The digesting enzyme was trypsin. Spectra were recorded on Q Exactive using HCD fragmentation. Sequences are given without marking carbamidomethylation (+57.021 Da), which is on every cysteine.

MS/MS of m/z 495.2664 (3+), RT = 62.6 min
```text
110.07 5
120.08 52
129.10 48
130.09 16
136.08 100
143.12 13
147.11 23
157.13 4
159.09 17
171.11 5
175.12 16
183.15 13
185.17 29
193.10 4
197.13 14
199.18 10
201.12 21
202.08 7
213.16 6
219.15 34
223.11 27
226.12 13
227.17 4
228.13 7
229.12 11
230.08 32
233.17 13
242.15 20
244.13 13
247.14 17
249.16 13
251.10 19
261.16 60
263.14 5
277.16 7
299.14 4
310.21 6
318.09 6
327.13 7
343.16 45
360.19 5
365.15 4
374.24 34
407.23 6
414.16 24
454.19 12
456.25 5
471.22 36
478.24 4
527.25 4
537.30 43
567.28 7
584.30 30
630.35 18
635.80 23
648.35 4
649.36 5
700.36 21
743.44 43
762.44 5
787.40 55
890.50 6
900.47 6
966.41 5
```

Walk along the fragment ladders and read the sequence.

Precursor m/z 495.2664, charge 3+, neutral mass 1482.777 Da.

From the C-terminus, the y series, with water plus one proton (19.018) as its origin:
y1 147.11: +128.09 = K
y2 261.16: +114.05 = N
y3 374.24: +113.08 = L/I
y4 537.30: +163.06 = Y
y5 700.36: +163.06 = Y
y6 787.40: +87.04 = S
Between the last y ion and the whole peptide (MH+): 696.38 = a gap of unknown composition

We read the b series from the N-terminus, starting from a proton (1.007):
b2 230.08: +229.07 = a gap, perhaps D + N
b3 343.16: +113.08 = L/I
b4 471.22: +128.06 = Q
b5 584.30: +113.08 = L/I

From b 584.30, y 787.40 and the neutral mass: 113.09 = L/I

From these steps alone: <229.07>LQLLSYYLNK. L is written for L/I.

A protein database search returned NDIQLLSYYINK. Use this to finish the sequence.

ND accounts for the 229.07 gap (calc. 229.070).
Calculated mass 1482.772 Da; observed 1482.777 Da.

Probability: 99%
Peak annotations: y1-H2O 129.10, y1-NH3 130.09, immonium Y 136.08, y1 147.11, int(LL-CO) 199.18, int(LS) 201.12, a2 202.08, int(SY-CO) 223.11, int(LL) 227.17, int(IN) 228.13, int(DI) 229.12, b2 230.08, int(IQ) 242.15, y2-NH3 244.13, int(YI-CO) 249.16, int(SY) 251.10, y2 261.16, int(YI) 277.16, int(YY-CO) 299.14, int(YY) 327.13, b3 343.16, y3 374.24, int(SYY) 414.16, b4-NH3 454.19, b4 471.22, int(LSYY) 527.25, y4 537.30, b5-NH3 567.28, b5 584.30, y5 700.36, y6 787.40